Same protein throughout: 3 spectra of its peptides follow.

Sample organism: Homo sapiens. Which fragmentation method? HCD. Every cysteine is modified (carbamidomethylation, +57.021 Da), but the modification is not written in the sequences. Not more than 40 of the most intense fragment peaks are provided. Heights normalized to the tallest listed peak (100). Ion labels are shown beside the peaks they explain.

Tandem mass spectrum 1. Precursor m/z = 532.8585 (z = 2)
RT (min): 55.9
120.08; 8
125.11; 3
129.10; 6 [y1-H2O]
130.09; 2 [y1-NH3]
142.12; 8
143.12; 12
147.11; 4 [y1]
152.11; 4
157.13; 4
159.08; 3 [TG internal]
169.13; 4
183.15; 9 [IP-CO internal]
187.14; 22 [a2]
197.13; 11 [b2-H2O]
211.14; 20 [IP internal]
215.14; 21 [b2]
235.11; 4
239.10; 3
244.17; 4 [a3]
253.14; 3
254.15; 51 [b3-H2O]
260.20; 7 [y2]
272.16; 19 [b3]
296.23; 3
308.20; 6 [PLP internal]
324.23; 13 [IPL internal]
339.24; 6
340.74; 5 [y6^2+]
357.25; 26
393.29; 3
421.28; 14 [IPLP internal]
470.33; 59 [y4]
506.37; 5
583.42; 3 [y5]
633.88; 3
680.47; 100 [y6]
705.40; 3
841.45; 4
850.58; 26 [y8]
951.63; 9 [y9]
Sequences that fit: {"LTGIPLPLIK": 0.99}

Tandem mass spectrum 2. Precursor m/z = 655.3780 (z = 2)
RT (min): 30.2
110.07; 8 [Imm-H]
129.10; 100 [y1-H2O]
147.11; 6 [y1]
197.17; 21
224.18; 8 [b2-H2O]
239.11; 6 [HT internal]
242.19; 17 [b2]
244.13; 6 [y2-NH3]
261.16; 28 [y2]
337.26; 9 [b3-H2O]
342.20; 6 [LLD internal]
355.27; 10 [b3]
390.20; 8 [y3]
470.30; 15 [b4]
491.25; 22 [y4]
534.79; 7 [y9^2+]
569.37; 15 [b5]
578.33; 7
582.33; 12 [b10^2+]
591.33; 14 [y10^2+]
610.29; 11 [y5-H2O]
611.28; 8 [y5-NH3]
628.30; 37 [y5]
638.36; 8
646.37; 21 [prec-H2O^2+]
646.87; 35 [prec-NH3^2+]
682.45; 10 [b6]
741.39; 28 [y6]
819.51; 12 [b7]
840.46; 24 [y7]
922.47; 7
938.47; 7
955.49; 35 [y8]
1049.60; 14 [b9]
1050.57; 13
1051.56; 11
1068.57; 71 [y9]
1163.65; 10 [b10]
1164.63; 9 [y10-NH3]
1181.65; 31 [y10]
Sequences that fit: {"KLLDVIHTENK": 0.99}

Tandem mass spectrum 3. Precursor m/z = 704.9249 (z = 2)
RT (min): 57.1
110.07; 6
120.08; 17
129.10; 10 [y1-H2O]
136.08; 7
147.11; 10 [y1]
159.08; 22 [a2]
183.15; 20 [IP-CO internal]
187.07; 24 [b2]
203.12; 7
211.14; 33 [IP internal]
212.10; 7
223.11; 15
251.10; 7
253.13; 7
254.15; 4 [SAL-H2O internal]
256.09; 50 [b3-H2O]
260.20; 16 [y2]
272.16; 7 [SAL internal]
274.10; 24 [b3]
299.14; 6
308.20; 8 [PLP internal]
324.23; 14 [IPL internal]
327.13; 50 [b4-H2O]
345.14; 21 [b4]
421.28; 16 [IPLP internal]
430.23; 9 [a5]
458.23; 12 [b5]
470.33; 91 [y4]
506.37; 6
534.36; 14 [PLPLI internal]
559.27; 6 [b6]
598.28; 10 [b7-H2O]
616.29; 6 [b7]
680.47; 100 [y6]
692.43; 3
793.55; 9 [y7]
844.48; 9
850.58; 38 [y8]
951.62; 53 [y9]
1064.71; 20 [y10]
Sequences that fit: {"DASALTGIPLPLIK": 0.99}

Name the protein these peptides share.
Cyclin-dependent kinase 2 (CDK2, P24941).

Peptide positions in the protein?
KLLDVIHTENK (65-75), DASALTGIPLPLIK (92-105), LTGIPLPLIK (96-105).

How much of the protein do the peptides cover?
They cover 8% of the protein, 25 of its 298 residues.